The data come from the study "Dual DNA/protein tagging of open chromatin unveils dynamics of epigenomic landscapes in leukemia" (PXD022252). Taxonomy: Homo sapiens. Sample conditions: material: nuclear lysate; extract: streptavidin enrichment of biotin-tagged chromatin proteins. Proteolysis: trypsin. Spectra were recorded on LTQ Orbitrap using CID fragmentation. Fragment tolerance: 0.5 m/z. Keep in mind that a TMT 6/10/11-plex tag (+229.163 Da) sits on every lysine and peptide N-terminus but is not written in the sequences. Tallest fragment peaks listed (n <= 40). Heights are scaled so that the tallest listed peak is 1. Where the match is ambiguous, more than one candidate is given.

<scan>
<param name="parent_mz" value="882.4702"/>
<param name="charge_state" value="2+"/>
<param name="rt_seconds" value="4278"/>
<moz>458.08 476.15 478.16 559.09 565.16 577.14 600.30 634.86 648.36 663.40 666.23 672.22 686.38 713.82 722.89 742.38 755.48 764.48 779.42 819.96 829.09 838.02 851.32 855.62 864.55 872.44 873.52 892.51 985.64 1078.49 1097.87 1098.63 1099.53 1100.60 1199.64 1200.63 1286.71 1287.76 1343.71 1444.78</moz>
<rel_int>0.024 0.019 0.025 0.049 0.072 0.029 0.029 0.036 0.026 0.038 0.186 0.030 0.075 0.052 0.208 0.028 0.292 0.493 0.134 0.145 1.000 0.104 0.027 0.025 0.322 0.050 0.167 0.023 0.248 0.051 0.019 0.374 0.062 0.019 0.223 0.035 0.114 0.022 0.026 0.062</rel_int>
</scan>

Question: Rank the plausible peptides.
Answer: {"INTQWLLTSGTTEA": 0.99}

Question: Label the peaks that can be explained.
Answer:
* 478.16 = y5+
* 565.16 = y6+
* 666.23 = y7+
* 779.42 = y8+
* 892.51 = y9+
* 1078.49 = y10+
* 686.38 = b4+
* 872.44 = b5+
* 985.64 = b6+
* 1098.63 = b7+
* 1199.64 = b8+
* 1286.71 = b9+
* 1343.71 = b10+
* 1444.78 = b11+
* 648.36 = y7-H2O+
* 873.52 = p-H2O++
* 1099.53 = b7+ M+1
* 1200.63 = b8+ M+1
* 1287.76 = b9+ M+1

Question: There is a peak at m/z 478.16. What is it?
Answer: m/z: 478.16 | Ion: y5+ | Description: the last 5 residues (GTTEA), charge 1+

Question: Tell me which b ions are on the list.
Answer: b4, b5, b6, b7, b8, b9, b10 and b11.

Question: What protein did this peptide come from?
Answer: Streptavidin (P22629, Streptomyces avidinii), residues 128 to 141.

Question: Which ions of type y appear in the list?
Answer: y5, y6, y7, y8, y9 and y10.